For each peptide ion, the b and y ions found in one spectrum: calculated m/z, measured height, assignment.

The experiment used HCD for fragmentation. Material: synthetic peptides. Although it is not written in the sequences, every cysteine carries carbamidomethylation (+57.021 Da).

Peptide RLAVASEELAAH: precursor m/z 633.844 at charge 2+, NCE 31
156.077 / 100 (y1)
227.114 / 29 (y2)
298.151 / 8 (y3)
411.235 / 4 (y4)
428.730 / 11 (b8++)
485.272 / 4 (b9++)
511.335 / 3 (b5)
520.790 / 4 (b10++)
540.278 / 3 (y5)
727.410 / 6 (b7)
856.452 / 22 (b8)
969.536 / 12 (b9)
1040.573 / 28 (b10)
1111.611 / 53 (b11)

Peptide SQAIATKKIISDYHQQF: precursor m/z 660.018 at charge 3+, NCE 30
166.086 / 19 (y1)
216.098 / 100 (b2)
287.135 / 59 (b3)
294.145 / 7 (y2)
400.219 / 7 (b4)
422.203 / 4 (y3)
471.293 / 4 (b9++)
559.262 / 11 (y4)
700.399 / 4 (b7)
703.875 / 4 (y11++)
722.326 / 15 (y5)
754.399 / 7 (y12++)
778.925 / 11 (b14++)
789.917 / 33 (y13++)
828.494 / 7 (b8)
842.954 / 11 (b15++)
846.459 / 26 (y14++)
881.978 / 67 (y15++)
924.385 / 26 (y7)
1037.469 / 19 (y8)
1150.553 / 15 (y9)
1278.648 / 7 (y10)

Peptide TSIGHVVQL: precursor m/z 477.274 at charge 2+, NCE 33
132.102 / 59 (y1)
189.087 / 62 (b2)
248.629 / 2 (b5++)
260.160 / 16 (y2)
298.164 / 10 (b6++)
347.698 / 5 (b7++)
496.251 / 54 (b5)
595.320 / 100 (b6)
652.378 / 13 (y6)
694.388 / 75 (b7)
765.462 / 15 (y7)
822.447 / 18 (b8)
852.494 / 8 (y8)

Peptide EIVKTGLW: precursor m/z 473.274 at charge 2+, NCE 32
205.097 / 100 (y1)
243.134 / 14 (b2)
318.181 / 13 (y2)
342.202 / 2 (b3)
352.211 / 2 (y6++)
476.250 / 12 (y4)
571.345 / 1 (b5)
604.345 / 66 (y5)
628.366 / 5 (b6)
703.414 / 64 (y6)
741.451 / 3 (b7)
816.498 / 2 (y7)